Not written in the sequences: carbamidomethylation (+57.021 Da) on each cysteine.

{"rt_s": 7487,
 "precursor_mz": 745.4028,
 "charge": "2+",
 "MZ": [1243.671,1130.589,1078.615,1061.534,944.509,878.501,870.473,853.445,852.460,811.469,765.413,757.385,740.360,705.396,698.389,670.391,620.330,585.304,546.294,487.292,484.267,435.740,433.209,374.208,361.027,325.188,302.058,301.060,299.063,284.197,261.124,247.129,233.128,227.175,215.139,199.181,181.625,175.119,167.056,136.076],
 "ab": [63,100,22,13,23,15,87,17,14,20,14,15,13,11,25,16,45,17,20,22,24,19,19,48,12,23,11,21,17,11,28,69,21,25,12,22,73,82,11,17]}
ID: LGLDFPNLPYLID (possible); else LGLDFPNLPYLLD (possible)
Precursor neutral mass: 1488.791 Da
Ions assigned, taking the likeliest candidate:
136.076  immonium Y
199.181  internal-LI-28
227.175  internal-LI
233.128  internal-PY-28
247.129  y2
261.124  internal-PY
284.197  b3
325.188  internal-PNL
374.208  internal-LPY
433.209  internal-GLDF
487.292  internal-LPYL
546.294  b5
585.304  internal-PNLPY
620.330  y5
698.389  internal-PNLPYL
740.360  b7-17
757.385  b7
852.460  b8-18
853.445  b8-17
870.473  b8
944.509  y8
1130.589  b10
1243.671  b11

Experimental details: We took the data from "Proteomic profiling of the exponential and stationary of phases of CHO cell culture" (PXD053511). Sampled organism(s): Cricetulus griseus. Sample details: strain: CHO-K1GS (non-antibody producing); material: cell pellet; medium: CD FortiCHO with 4 mM L-glutamine; treatment: cycloheximide before harvest; dose: 100 µg/ml for 5 min; time: 96 h (exponential phase). Enzyme used for proteolysis: trypsin. Measured on Orbitrap Eclipse (HCD).